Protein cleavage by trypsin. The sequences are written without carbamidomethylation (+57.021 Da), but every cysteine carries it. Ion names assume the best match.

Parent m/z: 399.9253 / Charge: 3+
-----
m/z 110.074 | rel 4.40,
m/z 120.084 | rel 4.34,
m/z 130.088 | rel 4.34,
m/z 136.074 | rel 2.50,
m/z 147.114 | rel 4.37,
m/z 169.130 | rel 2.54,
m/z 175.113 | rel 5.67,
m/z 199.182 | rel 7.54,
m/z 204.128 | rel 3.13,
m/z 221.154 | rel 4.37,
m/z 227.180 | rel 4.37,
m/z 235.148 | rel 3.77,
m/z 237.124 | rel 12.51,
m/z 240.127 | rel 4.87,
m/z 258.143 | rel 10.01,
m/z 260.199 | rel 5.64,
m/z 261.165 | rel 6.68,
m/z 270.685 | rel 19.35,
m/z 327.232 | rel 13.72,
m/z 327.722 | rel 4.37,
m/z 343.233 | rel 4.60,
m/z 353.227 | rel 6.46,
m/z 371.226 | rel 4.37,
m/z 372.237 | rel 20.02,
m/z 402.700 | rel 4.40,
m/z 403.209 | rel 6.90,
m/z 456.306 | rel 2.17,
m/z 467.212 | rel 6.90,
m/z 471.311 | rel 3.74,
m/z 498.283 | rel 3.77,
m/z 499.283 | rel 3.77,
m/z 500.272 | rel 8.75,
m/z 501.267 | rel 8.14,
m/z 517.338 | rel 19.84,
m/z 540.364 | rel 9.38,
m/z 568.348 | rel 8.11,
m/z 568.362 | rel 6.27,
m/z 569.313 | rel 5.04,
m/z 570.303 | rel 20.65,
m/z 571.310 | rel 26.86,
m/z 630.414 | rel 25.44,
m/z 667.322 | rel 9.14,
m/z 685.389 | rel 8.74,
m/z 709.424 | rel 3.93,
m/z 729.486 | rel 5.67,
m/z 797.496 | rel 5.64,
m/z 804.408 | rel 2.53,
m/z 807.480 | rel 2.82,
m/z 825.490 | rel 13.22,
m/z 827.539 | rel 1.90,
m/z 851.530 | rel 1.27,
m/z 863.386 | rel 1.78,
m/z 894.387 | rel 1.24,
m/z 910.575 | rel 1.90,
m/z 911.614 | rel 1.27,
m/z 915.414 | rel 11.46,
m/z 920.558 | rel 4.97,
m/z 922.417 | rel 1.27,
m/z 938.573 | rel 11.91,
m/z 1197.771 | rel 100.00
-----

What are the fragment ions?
{"y1 +K": 147.114, "y2 +I": 260.199, "y5 +GSI": 517.338, "y6 +L": 630.414, "y7 +V": 729.486, "b3 +RSK": 372.237, "b4(2+) +P": 235.148, "b5 +V": 568.362, "b8 +LGS": 825.490, "b9 +I": 938.573, "y1-NH3": 130.088, "b8-H2O": 807.480, "b9-H2O": 920.558, "a5": 540.364, "a8": 797.496, "parent": 1197.771, "internal-LGS": 258.143}

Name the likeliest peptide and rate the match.
RSKPVLGSIIK [99%]

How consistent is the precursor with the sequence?
Theory gives m/z 399.9274; the error is then -5.4 ppm.

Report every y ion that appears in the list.
y1, y2, y5, y6 and y7.

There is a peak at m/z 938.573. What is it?
The signal at m/z 938.573 corresponds to b9, namely the first 9 residues (RSKPVLGSI), charge 1+.

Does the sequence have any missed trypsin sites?
1 missed, following R1.